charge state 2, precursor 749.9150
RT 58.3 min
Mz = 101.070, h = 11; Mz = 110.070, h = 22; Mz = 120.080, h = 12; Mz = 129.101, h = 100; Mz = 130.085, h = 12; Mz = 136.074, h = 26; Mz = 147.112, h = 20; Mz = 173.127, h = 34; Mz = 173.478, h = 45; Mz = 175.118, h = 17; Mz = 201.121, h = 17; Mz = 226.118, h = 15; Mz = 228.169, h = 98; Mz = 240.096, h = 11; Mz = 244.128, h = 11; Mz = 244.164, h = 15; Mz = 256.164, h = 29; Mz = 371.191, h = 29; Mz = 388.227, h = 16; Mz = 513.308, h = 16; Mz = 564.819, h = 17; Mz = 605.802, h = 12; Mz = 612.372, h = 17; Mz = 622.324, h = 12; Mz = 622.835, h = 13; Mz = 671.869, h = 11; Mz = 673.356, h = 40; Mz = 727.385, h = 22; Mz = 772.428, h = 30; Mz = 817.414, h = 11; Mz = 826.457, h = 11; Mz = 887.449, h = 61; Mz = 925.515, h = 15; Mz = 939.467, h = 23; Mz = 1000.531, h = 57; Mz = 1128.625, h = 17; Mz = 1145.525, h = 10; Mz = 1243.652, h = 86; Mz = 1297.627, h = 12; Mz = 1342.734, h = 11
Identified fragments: 175.118 = y1 | 388.227 = y3 | 673.356 = y6 | 772.428 = y7 | 887.449 = y8 | 1000.531 = y9 | 1128.625 = y10 | 564.819 = y10^2 | 1243.652 = y11 | 622.324 = y11^2 | 1342.734 = y12 | 671.869 = y12^2 | 256.164 = b2 | 371.191 = b3 | 612.372 = b5 | 727.385 = b6 | 826.457 = b7 | 129.101 = a1 | 228.169 = a2 | 244.128 = DK internal
Candidate sequences:
* [+57.0215]-VVDKLDVGLDNVR	70%

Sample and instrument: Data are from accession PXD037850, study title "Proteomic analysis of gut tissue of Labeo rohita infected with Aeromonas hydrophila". Sample: Labeo rohita. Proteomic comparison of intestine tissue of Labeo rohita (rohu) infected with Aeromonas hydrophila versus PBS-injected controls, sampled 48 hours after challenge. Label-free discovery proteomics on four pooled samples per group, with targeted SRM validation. Recorded for this sample: material: intestine tissue; treatment: vehicle (PBS injection); time: 48 hours post infection. The digestion used trypsin. Instrument: Orbitrap Fusion (fragmentation by HCD).